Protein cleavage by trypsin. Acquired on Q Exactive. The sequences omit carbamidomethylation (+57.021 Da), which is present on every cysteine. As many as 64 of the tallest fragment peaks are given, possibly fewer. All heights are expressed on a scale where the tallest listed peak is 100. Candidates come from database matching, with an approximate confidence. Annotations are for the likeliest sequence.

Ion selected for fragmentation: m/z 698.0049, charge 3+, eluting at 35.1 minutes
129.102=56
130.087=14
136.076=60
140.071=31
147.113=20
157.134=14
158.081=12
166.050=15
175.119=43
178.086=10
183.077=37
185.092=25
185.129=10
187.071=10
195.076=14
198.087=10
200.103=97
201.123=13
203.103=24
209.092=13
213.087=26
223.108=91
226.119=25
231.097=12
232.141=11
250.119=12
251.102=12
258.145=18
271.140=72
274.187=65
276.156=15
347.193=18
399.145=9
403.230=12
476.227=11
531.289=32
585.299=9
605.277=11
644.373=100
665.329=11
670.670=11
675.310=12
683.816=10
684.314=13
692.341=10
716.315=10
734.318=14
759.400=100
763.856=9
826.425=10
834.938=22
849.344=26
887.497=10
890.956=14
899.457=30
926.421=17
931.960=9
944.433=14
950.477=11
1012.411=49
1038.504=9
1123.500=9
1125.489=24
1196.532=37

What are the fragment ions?
ion	m/z
y1	175.12
a2	203.10
b2-18	213.09
b2	231.10
y2	274.19
y3	403.23
y4	531.29
y5	644.37
y6	759.40
y7	887.50
b8-18	926.42
b8	944.43

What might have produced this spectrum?
1. ETEGLREEM(+15.99)NKDLQEVR (prob. 0.99)

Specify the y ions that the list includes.
y1, y2, y3, y4, y5, y6 and y7.

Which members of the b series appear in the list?
b2 and b8.

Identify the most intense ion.
m/z 644.373, ion y5, the last 5 residues (LQEVR), charge 1+.

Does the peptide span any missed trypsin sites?
The enzyme failed to cut after R6 and K11, giving a count of 2.